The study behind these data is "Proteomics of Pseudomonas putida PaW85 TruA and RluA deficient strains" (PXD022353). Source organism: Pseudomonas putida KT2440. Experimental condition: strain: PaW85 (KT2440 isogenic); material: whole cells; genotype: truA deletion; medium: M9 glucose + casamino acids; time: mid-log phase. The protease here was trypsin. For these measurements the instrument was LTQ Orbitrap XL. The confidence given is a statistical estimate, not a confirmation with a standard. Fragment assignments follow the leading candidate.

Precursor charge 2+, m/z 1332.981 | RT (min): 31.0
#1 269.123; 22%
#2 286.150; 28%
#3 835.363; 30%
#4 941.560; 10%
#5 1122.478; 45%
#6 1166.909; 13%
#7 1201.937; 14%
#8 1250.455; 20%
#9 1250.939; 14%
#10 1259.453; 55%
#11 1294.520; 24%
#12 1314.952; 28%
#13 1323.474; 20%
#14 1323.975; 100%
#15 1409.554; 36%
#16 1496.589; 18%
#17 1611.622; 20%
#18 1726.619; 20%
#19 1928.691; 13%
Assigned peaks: 286.150 (b2 +ER) | 835.363 (b7) | 1122.478 (b10 +SAE) | 1294.520 (b12 +GD) | 1409.554 (b13 +D) | 1496.589 (b14 +S) | 1611.622 (b15 +N(+0.98)) | 1726.619 (b16 +D) | 1928.691 (b18 +SD) | 1201.937 (b23^2+) | 1259.453 (b24^2+ +D) | 269.123 (b2-17) | 1250.455 (b24-18^2+) | 1250.939 (b24-17^2+) | 1323.975 (precursor-18^2+)
Leading candidate: ERPEHADSAEGDDSN(+0.98)DSDSSDNADE
How sure: strong, 85%
Calculated mass: 2663.9451 Da
Explained intensity: 86%
Bond coverage: 11 of 24
Source protein: Small ribosomal subunit protein bS6 (rpsF, Q88DE8)
Position in protein: 117-141
Observed mass: 2663.947 Da
Stretches of unproven order: E1-R2, P3-D7, S8-E10, G11-D12, S17-D18, S19-A23